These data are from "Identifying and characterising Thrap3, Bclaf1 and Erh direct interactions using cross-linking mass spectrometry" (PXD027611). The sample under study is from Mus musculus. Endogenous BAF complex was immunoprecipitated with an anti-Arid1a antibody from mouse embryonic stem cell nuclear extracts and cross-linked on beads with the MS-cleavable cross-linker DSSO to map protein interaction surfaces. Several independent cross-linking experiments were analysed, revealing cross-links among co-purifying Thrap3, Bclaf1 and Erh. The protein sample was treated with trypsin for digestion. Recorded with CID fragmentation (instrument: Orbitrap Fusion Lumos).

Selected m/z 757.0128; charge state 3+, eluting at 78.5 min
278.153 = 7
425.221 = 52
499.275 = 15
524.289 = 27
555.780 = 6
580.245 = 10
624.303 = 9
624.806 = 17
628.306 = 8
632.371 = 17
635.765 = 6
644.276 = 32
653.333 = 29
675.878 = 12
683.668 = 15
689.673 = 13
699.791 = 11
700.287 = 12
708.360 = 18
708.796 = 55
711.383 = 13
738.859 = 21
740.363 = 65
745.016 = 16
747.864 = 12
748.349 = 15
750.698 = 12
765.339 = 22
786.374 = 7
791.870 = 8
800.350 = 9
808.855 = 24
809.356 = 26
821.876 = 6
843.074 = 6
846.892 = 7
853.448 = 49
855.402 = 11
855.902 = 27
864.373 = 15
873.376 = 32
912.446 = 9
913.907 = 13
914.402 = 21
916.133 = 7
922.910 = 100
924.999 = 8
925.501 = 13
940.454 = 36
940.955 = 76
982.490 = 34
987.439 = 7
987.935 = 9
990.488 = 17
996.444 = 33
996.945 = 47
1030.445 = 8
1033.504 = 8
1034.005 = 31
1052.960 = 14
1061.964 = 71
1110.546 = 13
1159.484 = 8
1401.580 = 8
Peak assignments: {"922.91": "b_16++", "1061.96": "b_18++", "740.36": "y_6", "708.80": "b_12++", "425.22": "y_3", "853.45": "y_7", "996.95": "b_17++ 13C", "982.49": "y_8", "996.44": "b_17++", "873.38": "b_15++", "644.28": "b_11++", "653.33": "y_5", "524.29": "y_4", "809.36": "b_14++ 13C", "808.86": "b_14++", "765.34": "b_13++", "914.40": "b_16-NH3++", "864.37": "b_15-H2O++", "1052.96": "b_18-H2O++", "1110.55": "y_9", "913.91": "b_16-H2O++", "700.29": "b_12-NH3++", "699.79": "b_12-H2O++", "580.25": "b_10++", "987.94": "b_17-NH3++", "1159.48": "b_10", "1030.45": "b_9", "628.31": "b_5", "786.37": "b_7", "278.15": "y_2", "987.44": "b_17-H2O++", "635.77": "b_11-NH3++", "555.78": "y_9++"}
Top hit: KQQNESAEDEQELSEVFMK - almost certain, 99%
Modified residues: none | Chemical formula: C94H149N25O38S | Monoisotopic mass: 2268.0216 Da | Bonds covered: 12 of 18 | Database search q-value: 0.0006 | Measured neutral mass: 2268.017 Da